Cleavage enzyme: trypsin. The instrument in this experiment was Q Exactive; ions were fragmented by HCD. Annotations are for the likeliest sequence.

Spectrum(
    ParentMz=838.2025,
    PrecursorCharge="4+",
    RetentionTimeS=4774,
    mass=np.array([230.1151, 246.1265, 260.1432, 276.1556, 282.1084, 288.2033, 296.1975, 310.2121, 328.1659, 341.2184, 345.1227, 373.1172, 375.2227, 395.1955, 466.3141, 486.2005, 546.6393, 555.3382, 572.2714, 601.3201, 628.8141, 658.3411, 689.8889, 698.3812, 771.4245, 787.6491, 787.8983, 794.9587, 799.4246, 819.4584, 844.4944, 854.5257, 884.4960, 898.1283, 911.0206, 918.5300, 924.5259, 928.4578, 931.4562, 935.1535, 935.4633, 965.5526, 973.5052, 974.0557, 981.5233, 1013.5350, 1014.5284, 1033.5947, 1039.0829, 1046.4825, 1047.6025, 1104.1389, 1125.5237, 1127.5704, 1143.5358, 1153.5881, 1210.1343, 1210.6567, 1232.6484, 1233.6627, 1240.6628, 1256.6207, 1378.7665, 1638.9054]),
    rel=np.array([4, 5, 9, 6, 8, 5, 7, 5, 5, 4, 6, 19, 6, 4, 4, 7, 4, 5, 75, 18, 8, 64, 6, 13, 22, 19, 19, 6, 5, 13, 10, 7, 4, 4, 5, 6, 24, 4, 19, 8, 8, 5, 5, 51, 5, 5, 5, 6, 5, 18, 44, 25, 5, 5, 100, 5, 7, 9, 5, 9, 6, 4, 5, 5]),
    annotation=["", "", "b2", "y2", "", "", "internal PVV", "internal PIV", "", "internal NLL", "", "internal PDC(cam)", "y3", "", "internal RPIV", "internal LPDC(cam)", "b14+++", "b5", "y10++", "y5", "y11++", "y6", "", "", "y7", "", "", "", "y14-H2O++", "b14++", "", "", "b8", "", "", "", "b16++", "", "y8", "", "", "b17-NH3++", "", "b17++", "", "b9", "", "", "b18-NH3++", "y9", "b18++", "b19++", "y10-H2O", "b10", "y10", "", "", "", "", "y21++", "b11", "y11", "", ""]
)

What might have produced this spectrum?
MKPVVSELENLLQRPIVFLPDC(cam)IGPEVEK
Confidence: secure

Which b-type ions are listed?
b2, b5, b8, b9, b10, b11, b14, b16, b17, b18 and b19.

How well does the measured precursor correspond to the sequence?
Theoretical m/z = 838.2029, thus error = -0.5 ppm.

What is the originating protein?
Phosphoglycerate kinase (PSYICH_LOCUS11783, A0A9P0D9P9), residues 105 to 133.

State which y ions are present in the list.
y2, y3, y5, y6, y7, y8, y9, y10, y11 and y21.